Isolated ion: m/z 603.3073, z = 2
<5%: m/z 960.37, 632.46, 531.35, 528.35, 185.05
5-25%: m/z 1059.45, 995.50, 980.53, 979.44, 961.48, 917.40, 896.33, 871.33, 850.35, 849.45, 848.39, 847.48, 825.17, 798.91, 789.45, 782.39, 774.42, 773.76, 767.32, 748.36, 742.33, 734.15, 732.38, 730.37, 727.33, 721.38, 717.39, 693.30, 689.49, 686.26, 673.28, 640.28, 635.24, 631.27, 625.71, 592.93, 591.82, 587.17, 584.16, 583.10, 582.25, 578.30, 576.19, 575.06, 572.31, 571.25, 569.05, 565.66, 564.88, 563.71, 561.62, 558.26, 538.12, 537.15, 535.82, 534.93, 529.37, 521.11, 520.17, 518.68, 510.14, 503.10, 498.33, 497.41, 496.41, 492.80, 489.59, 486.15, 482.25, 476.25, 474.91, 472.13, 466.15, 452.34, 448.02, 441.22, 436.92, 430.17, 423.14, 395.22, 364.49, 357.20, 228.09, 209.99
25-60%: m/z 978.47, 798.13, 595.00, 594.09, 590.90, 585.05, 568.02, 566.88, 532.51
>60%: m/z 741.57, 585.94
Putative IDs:
  LNETLDMLEK (confidence 98%)
Chemical formula: C51H88N12O19S
Bonds covered: 6 of 9
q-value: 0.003
Peak annotations: {"228.09": "b2", "357.20": "b3", "430.17": "a4", "441.22": "b4-NH3", "520.17": "y4", "571.25": "b5", "572.31": "b5 M+1", "594.09": "p-H2O 2+", "635.24": "y5", "686.26": "b6", "730.37": "y6-H2O", "748.36": "y6", "849.45": "y7", "850.35": "y7 M+1", "960.37": "y8-H2O", "961.48": "y8-NH3", "978.47": "y8", "979.44": "y8 M+1", "1059.45": "b9"}

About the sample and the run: The protease used was trypsin. The technique used to fragment the peptides was CID. Fragments were measured at unit resolution, so match them within 0.5 m/z.